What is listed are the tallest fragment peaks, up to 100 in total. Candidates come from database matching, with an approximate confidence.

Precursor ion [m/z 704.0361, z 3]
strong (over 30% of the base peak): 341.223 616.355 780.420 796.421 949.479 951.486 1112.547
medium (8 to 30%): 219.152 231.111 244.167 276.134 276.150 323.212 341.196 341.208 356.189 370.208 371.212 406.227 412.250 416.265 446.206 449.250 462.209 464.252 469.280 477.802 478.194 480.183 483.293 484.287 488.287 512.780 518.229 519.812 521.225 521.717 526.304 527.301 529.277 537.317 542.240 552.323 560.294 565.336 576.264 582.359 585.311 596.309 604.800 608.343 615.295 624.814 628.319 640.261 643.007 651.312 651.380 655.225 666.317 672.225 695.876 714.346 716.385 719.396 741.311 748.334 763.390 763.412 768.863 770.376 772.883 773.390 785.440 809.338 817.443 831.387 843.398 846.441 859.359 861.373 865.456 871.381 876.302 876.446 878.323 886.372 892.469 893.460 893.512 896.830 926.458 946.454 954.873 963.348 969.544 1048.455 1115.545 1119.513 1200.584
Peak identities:
244.17	y2 +PK
341.22	y3 +P
488.29	y4 +F
616.36	y5 +Q
763.41	y6 +F
892.47	y7 +E
949.48	y8 +G
1112.55	y9 +Y
412.25	b4
483.29	b5 +A
582.36	b6 +V
565.34	b6-NH3
780.42	b8-H2O
893.51	b9-H2O
370.21	internal ALNA
Proposed sequence: IALNAVDTISYGEFQFPPK (confident, 99%)
Modifications: none
Precursor mass error: +3.9 ppm
Backbone bonds with an ion: 11 of 18
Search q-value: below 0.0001
From protein: Tumor protein p63-regulated gene 1-like protein (TPRG1L, Q5T0D9)
Protein's organism: Homo sapiens
Precursor neutral mass: 2109.086 Da
Stretches of unproven order: I1-N4, D7-S10, P18-K19

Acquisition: Biological source: Homo sapiens. Experimental condition: material: cerebral cortex; clinical group: Alzheimer disease; extract: sarkosyl-insoluble fraction. Digestion was done with trypsin. Instrument for these spectra: timsTOF Pro.